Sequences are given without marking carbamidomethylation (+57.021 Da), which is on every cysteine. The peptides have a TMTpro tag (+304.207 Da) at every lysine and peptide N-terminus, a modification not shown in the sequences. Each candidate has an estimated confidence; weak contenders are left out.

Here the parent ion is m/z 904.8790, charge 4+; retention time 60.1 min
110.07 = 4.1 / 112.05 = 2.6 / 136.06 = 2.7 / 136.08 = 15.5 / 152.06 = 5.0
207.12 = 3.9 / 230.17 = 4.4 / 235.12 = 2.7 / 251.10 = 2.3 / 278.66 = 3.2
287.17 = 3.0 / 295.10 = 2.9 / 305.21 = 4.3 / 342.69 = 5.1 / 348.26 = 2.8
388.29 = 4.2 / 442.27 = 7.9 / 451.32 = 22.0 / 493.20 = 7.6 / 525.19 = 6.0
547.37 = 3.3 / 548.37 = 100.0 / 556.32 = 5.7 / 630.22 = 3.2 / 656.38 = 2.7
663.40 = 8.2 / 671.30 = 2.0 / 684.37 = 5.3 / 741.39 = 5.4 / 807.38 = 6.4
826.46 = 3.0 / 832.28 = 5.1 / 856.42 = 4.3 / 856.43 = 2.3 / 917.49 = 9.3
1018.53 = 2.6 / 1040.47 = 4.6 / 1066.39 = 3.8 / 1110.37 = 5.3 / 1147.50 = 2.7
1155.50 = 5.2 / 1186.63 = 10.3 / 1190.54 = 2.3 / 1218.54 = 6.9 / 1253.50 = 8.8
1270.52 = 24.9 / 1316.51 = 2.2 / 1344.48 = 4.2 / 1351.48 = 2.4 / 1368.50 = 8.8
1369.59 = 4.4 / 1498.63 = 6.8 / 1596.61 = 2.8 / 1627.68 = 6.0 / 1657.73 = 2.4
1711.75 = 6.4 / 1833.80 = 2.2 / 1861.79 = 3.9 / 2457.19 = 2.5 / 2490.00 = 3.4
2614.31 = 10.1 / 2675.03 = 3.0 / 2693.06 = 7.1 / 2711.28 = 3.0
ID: HNQGDS[Phospho]DDDVEEPHPMDGNDSDYDPK
Probability correct: 99%
Alternative assignments: -
Mods: phosphorylation on S6
Formula: C133[13C]14H217N36[15N]4O62PS
Theoretical neutral mass: 3615.4866 Da
Error: +0.1 ppm
Explained intensity: 65%
Backbone bonds with an ion: 12 of 25
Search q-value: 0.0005
Organism: Rattus norvegicus
Peak labels:
m/z 110.07: imm H
m/z 136.08: imm Y
m/z 207.12: internal-PH-CO
m/z 235.12: internal-PH
m/z 278.66: b2++
m/z 305.21: intact tag
m/z 342.69: b3++
m/z 442.27: b1+
m/z 451.32: y1+
m/z 548.37: y2+
m/z 556.32: b2+
m/z 630.22: internal-PMDGND
m/z 656.38: a3+
m/z 663.40: y3+
m/z 684.37: b3+
m/z 741.39: b4+
m/z 826.46: y4+
m/z 856.42: b5+
m/z 1040.47: b7-H3PO4+
m/z 1155.50: b8-H3PO4+
m/z 1270.52: b9-H3PO4+
m/z 1351.48: b9-NH3+
m/z 1368.50: b9+
m/z 1369.59: b10-H3PO4+
m/z 1498.63: b11-H3PO4+
m/z 1596.61: b11+
m/z 1627.68: b12-H3PO4+
m/z 1657.73: y12+
m/z 1861.79: b14-H3PO4+
m/z 2693.06: b22-H3PO4+

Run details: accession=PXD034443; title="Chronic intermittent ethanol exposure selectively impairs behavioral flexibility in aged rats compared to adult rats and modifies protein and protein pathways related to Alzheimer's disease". The sample originates from Rattus norvegicus. Experimental condition: material: hippocampus; time: aged (70 weeks old at start); extract: phosphopeptide enrichment; tmt mix: ethanol gavage and water gavage rats; fraction: 11. The digestion used trypsin. Instrument for these spectra: Q Exactive HF.